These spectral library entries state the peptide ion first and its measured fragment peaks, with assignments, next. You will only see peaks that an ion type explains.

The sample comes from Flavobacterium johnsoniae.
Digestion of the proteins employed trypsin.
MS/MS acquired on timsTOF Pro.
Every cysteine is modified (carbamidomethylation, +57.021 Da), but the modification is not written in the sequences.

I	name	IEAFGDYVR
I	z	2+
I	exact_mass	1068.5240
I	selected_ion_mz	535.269
m/z | Abundance % | assignment
:-: | :-: | :-:
243.134 | 9 | b(2)
314.171 | 16 | b(3)
437.244 | 3 | y(3)
552.274 | 3 | y(4)
609.296 | 41 | y(5)
756.367 | 37 | y(6)
827.402 | 100 | y(7)
956.445 | 36 | y(8)
Conf.: 0.99

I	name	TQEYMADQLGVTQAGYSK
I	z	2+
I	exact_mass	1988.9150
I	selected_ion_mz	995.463
m/z | Abundance % | assignment
:-: | :-: | :-:
331.164 | 3 | a(3)
366.150 | 3 | internal YMA
397.206 | 2 | y(3)
454.231 | 14 | y(4)
522.214 | 7 | b(4)
525.264 | 9 | y(5)
635.256 | 5 | b(5)-H2O
636.294 | 3 | y(6)-NH3
653.261 | 10 | b(5)
754.374 | 30 | y(7)
910.463 | 28 | y(9)
986.953 | 12 | precursor-NH3^2+
1023.548 | 14 | y(10)
1062.468 | 2 | b(9)-H2O
1080.470 | 16 | b(9)
1236.547 | 8 | b(11)
1266.616 | 5 | y(12)
1337.670 | 7 | y(13)
1989.918 | 100 | precursor
Conf.: 0.99